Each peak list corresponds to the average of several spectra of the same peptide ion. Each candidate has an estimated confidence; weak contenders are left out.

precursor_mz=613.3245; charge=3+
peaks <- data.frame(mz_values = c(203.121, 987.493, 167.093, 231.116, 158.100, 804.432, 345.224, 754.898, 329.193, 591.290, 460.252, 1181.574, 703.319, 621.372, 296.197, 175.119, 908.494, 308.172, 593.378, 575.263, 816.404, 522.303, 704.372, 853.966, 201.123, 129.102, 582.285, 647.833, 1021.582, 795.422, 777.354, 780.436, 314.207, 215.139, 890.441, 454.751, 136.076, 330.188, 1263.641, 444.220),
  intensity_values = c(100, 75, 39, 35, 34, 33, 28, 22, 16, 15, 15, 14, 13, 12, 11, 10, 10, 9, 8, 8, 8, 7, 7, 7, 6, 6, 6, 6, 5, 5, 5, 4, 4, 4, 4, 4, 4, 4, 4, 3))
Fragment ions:
y1	175.119
a2	201.123
y3	329.193
y4	444.220
y5	575.263
y6	703.319
y7	816.404
Assignment: LDN[Deamidated]RPLAQLLQMDGPR
How sure: likely, 80%
Not ruled out: LDNRPLAQLLQ[Deamidated]MDGPR - long shot, 5%
Source protein: Sigma-E factor regulatory protein RseB (rseB, P0AFX9) | Species: Escherichia coli

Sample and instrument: Sample organism: Escherichia coli. The experiment used HCD for fragmentation.